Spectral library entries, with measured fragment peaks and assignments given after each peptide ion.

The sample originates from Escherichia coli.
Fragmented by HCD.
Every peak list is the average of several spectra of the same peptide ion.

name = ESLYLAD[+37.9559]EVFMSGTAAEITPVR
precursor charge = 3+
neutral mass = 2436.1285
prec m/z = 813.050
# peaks
102.055 ... 33 (a1)
110.071 ... 37
120.081 ... 81 (imm. F)
129.103 ... 64
130.087 ... 25
136.076 ... 94 (imm. Y)
147.113 ... 44
157.134 ... 15 (internal-LA-CO)
158.093 ... 15 (y1-NH3)
169.134 ... 18 (internal-PV-CO)
171.077 ... 16
171.113 ... 15
173.092 ... 18 (internal-TA)
173.129 ... 33 (internal-SL-CO)
175.119 ... 100 (y1)
185.128 ... 20 (internal-LA)
189.087 ... 31 (a2)
197.128 ... 18 (internal-PV)
199.072 ... 55 (b2-H2O)
201.088 ... 26 (internal-AE)
201.124 ... 24 (internal-SL)
215.139 ... 25 (internal-IT)
217.083 ... 58 (b2)
226.119 ... 26 (internal-TAA-H2O)
233.166 ... 16
244.129 ... 18 (internal-TAA)
249.161 ... 27
258.144 ... 29
270.109 ... 16
284.159 ... 17
312.156 ... 58 (b3-H2O)
330.166 ... 22 (b3)
354.213 ... 45 (y3-NH3)
371.240 ... 45 (y3)
406.661 ... 20
415.667 ... 35
428.257 ... 15
466.189 ... 24
471.180 ... 24
472.289 ... 41 (y4)
480.186 ... 37
515.722 ... 20
529.720 ... 27
585.374 ... 53 (y5)
589.259 ... 15
603.257 ... 22
675.365 ... 22
693.368 ... 22
702.311 ... 19
714.415 ... 38 (y6)
728.777 ... 18
768.315 ... 15
774.430 ... 30
785.453 ... 56 (y7)
786.466 ... 26 (y7 iso1)
792.444 ... 38
830.325 ... 19 (b7)
856.492 ... 50 (y8)
863.376 ... 15
872.391 ... 18 (y16-NH3++)
891.507 ... 61
957.545 ... 15 (y9)
1014.571 ... 28
1101.589 ... 46 (y11)
Conf.: 0.99

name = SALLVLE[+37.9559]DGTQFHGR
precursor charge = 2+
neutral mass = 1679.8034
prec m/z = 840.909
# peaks
110.071 ... 55 (imm. H)
112.087 ... 22 (imm. R-NH3)
120.081 ... 48 (imm. F)
129.103 ... 28
133.061 ... 23
136.076 ... 30
147.113 ... 31
157.109 ... 15 (y1-H2O)
157.134 ... 25
158.093 ... 13 (y1-NH3)
159.077 ... 30 (b2)
159.091 ... 31
175.119 ... 100 (y1)
185.129 ... 18
187.072 ... 16
187.145 ... 26
197.129 ... 15
199.180 ... 16
201.124 ... 82
215.140 ... 15
219.150 ... 18
227.176 ... 15
229.119 ... 43
232.141 ... 20 (y2)
247.144 ... 17
272.161 ... 74 (b3)
296.198 ... 17
312.156 ... 46
330.167 ... 32
340.188 ... 23
344.172 ... 15
352.173 ... 17 (y3-NH3)
369.201 ... 13 (y3)
385.245 ... 23 (b4)
409.282 ... 17
410.208 ... 32
428.167 ... 15
440.218 ... 12
464.256 ... 17
605.336 ... 26
613.366 ... 20
635.344 ... 15
644.329 ... 13 (y5)
751.405 ... 27
758.370 ... 31
779.869 ... 28
781.414 ... 50
788.877 ... 26 (y14-NH3++)
794.881 ... 15
800.878 ... 23
802.393 ... 41 (y7)
807.443 ... 15
809.886 ... 54
816.271 ... 22
818.893 ... 39
819.382 ... 25
823.402 ... 13
831.904 ... 13 (p-H2O++)
856.368 ... 17
879.416 ... 16 (b8)
1290.579 ... 17
1291.611 ... 13
1642.871 ... 15
1643.849 ... 17
Conf.: 0.99